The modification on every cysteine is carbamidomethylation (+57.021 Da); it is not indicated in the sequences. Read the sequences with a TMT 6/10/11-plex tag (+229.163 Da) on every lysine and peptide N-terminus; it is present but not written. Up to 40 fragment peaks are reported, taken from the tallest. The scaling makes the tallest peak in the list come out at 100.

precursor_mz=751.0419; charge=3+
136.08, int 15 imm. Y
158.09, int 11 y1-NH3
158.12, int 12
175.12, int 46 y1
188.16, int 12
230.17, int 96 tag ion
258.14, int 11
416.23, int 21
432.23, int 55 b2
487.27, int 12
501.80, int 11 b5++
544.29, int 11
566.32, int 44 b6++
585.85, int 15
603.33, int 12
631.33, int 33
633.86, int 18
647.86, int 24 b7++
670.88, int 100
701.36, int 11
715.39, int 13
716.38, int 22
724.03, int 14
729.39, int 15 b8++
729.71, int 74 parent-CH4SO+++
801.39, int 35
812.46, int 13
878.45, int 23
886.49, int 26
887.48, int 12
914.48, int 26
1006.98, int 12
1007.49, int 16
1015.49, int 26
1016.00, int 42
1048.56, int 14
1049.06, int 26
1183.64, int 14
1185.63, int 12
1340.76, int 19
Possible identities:
1. SDVNKEYYTQNM[Oxidation]ER (prob. 90%)
Molecular formula: C90[13C]8H153N23[15N]2O33S
Calculated mass: 2250.0992 Da
Error: +2.1 ppm
Matched intensity: 38%
Backbone bonds with an ion: 6 of 13
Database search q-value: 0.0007
From protein: Pre-mRNA-splicing factor RBM22 (Rbm22, Q8BHS3)
Position in protein: 110-123
Organism: Mus musculus
Order not fixed by the main ion series: S1-D2, V3-K5, T9-E13

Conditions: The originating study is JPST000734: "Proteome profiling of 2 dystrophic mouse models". Sample organism: Mus musculus. Sample details: strain: C57BL/6 background; material: tibialis anterior muscle; health: mixed: healthy and Duchenne muscular dystrophy models; multiplexed genotypes: wild type, mdx, mdx52 (3 mice each); fraction: IEF fraction 59. The protein sample was treated with trypsin for digestion. Instrument used: Q Exactive. Fragmentation used: HCD.